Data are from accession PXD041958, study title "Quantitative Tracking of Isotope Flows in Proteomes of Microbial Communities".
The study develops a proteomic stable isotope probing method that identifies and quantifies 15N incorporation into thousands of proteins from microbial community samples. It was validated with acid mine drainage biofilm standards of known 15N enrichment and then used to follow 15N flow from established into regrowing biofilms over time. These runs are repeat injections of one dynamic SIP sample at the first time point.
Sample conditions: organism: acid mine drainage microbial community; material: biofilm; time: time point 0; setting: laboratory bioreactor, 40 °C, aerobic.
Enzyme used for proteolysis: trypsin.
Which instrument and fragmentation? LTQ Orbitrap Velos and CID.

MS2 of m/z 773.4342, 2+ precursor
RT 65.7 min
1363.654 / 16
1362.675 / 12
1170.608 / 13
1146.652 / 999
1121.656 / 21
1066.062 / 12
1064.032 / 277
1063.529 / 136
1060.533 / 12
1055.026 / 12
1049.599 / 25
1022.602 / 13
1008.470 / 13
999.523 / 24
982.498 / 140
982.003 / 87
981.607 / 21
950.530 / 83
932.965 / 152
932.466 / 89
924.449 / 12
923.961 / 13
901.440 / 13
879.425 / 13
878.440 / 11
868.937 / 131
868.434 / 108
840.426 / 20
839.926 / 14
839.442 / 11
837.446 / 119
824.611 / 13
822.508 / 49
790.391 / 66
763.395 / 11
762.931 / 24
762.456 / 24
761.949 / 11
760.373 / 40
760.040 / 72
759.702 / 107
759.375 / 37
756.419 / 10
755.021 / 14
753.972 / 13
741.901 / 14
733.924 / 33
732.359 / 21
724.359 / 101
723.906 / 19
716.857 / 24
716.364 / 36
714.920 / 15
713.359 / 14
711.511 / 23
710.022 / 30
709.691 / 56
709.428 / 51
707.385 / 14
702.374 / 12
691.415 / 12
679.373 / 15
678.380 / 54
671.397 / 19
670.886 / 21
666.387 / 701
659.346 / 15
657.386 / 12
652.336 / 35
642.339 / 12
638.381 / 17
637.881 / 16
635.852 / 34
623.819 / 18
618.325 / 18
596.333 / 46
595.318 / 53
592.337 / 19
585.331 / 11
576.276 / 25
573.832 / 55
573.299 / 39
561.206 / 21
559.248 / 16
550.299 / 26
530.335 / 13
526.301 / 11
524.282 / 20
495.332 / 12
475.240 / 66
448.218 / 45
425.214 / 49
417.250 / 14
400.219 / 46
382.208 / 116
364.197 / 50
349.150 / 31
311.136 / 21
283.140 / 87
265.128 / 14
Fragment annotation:
y3 +SYR: 425.214
y4 +V: 524.282
y5 +A: 595.318
y6 +E: 724.359
y7 +I: 837.446
y8 +L: 950.530
y9 +V: 1049.599
y10 +P: 1146.652
y10 2+: 573.832
y11 2+ +K: 637.881
y12 2+ +G: 666.387
y13 2+ +D: 723.906
b4: 400.219
b7 +PVL: 709.428
b8 +I: 822.508
b11 +EAV: 1121.656
y12-H2O 2+: 657.386
b4-H2O: 382.208
b7-H2O: 691.415
y11 2+ iso1: 638.381
Best hit: VDGKPVLIEAVSYR, very strong, 99%
Mods: none
Elemental formula: C70H116N18O21
Explained intensity: 47%
Bonds covered: 11 of 13
Observed mass: 1544.854 Da
Stretches of unproven order: S12-R14